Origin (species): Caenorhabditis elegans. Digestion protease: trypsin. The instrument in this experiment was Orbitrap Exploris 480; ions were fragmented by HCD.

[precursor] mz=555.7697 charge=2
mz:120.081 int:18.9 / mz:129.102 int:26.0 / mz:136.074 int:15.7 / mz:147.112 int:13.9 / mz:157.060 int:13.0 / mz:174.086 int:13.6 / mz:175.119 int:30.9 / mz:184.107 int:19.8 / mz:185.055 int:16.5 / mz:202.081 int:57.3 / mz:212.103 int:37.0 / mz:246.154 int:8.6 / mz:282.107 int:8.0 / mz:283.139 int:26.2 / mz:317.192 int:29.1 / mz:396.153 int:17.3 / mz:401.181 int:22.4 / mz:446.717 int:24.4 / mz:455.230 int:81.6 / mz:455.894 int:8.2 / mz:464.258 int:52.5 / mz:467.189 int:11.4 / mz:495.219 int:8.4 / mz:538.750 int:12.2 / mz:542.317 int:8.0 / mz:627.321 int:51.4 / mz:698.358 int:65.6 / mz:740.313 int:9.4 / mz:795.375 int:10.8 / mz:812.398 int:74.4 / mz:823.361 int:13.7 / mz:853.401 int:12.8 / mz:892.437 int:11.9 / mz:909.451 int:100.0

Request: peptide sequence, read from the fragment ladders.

The precursor at m/z 555.7697, charge 2+, has a neutral mass of 1109.525 Da.

y ions in order from the C-terminus, measured from water plus a proton (19.018):
y1 175.119: +156.101 = R
y2 246.154: +71.035 = A
y3 317.192: +71.038 = A
y4 464.258: +147.066 = F
y5 627.321: +163.063 = Y
y6 698.358: +71.037 = A
y7 812.398: +114.040 = N
y8 909.451: +97.053 = P
Taking the last y ion from MH+ leaves 201.08 = a gap that fits N + S (order open)

Sequence with mass gaps: <gap 201.08>PNAYFAAR.

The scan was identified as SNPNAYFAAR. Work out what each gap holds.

Gap 201.08 -> SN (201.075)
Total: 1109.525 Da calculated, 1109.525 Da from the precursor.

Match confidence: 99%
What each peak is:
  909.451 y8
  455.230 y8^2+
  812.398 y7
  698.358 y6
  202.081 b2
  464.258 y4
  627.321 y5
  212.103 internal-NP
  175.119 y1
  317.192 y3
  283.139 internal-PNA
  446.717 y8-NH3^2+
  184.107 internal-NP-CO
  120.081 F immonium
  396.153 b4-NH3
  185.055 b2-NH3
  136.074 Y immonium
  174.086 a2
  467.189 b5-NH3
  795.375 y7-NH3
  246.154 y2
  282.107 b3-NH3